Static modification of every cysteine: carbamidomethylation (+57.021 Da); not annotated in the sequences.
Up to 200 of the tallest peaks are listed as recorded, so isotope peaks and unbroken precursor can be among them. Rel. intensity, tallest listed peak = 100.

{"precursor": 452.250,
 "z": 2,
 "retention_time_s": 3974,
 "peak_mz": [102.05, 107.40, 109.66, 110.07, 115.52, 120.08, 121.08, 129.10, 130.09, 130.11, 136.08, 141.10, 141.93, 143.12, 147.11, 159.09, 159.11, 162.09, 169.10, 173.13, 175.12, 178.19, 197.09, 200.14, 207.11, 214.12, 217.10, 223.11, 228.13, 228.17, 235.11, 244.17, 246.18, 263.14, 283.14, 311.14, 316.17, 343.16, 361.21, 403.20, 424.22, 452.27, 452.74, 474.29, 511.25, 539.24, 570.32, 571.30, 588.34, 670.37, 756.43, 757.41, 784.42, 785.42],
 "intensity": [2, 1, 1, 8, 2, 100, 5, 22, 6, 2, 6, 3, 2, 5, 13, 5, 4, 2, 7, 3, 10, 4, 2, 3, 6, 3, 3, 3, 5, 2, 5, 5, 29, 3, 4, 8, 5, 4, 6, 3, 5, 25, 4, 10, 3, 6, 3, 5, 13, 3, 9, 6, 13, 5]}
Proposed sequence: FS(-h2o)VNLDVK
Conf.: leaning
Precursor neutral mass: 902.485 Da
Fragment matches: 120.08 immonium F | 246.18 y2 | 129.10 y1-H2O | 147.11 y1 | 588.34 y5 | 474.29 y4 | 756.43 y7 | 169.10 internal-S(-h2o)V | 361.21 y3 | 130.09 y1-NH3 | 121.08 immonium F isotope | 316.17 b3 | 228.13 internal-NL | 283.14 internal-S(-h2o)VN | 343.16 internal-NLD | 200.14 internal-NL-CO | 214.12 internal-VN | 570.32 y5-H2O | 670.37 y6-NH3 | 217.10 b2 | 141.10 internal-S(-h2o)V-CO | 228.17 y2-H2O

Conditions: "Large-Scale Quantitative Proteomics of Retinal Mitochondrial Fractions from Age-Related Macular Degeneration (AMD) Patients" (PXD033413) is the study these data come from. Sample: Homo sapiens. Recorded for this sample: material: retinal pigment epithelium, organelle-enriched fraction; clinical group: early AMD (Minnesota Grading System stage 2). Proteolysis: trypsin. The instrument was Orbitrap Fusion Lumos.